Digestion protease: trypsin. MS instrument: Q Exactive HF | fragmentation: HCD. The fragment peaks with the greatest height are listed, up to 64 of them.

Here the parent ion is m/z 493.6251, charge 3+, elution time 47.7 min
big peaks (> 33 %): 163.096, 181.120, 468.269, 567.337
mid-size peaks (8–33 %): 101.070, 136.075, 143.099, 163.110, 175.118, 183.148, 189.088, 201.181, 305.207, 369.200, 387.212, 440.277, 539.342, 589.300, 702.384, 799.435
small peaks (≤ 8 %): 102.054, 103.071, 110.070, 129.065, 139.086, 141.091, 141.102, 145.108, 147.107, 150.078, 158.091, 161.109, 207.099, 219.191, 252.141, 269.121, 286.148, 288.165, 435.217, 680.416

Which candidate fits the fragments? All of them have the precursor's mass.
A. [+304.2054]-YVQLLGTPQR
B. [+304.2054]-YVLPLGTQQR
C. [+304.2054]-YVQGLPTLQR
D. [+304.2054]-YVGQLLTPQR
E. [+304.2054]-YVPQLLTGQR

B, which is [+304.2054]-YVLPLGTQQR.

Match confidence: 0.99
Labelled peaks:
175.12: y1
589.30: y5
702.38: y6
799.44: y7
468.27: b1
567.34: b2
680.42: b3
158.09: y1-17
286.15: y2-17
440.28: a1
539.34: a2
101.07: imm. Q
136.08: imm. Y
305.21: intact tag